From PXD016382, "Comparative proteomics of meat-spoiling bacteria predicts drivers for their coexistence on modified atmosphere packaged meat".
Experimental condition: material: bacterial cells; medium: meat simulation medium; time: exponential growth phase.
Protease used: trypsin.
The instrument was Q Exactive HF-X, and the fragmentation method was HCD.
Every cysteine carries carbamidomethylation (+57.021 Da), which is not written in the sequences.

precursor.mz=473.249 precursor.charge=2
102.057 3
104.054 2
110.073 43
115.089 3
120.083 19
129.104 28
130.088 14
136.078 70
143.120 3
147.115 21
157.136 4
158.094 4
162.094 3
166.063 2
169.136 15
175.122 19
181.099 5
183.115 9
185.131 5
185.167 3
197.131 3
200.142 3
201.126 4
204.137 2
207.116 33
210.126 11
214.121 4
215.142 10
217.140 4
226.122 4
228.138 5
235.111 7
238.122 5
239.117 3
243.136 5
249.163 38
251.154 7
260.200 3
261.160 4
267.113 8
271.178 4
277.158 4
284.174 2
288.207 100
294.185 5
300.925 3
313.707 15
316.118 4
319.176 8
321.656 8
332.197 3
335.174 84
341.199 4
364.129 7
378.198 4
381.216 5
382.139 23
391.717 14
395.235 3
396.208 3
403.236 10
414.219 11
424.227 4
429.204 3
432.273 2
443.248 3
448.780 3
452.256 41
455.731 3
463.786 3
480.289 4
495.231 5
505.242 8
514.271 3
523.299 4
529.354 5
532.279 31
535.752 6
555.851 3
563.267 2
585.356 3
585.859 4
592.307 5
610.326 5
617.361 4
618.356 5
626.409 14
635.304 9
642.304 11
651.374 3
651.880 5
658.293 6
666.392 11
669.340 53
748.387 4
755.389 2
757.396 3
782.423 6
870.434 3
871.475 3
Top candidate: YLHEDLR
Est. probability: 99%
PTMs: none | Formula: C42H64N12O13 | Calculated monoisotopic mass: 944.4716 Da | Bonds covered: 6 of 6 | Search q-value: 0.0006 | Measured neutral mass: 944.483 Da | Termini: one end was not made by the enzyme | Residues whose order the peaks leave open: none
Fragment assignments: 175.122 (y1) | 288.207 (y2) | 403.236 (y3) | 532.279 (y4) | 669.340 (y5) | 335.174 (y5 2+) | 782.423 (y6) | 391.717 (y6 2+) | 277.158 (b2) | 414.219 (b3) | 658.293 (b5) | 158.094 (y1-NH3) | 271.178 (y2-NH3) | 514.271 (y4-H2O) | 396.208 (b3-H2O) | 249.163 (a2) | 239.117 (int. HE-CO) | 251.154 (int. LH) | 267.113 (int. HE) | 364.129 (int. HED-H2O) | 382.139 (int. HED) | 102.057 (immonium E) | 110.073 (immonium H) | 136.078 (immonium Y)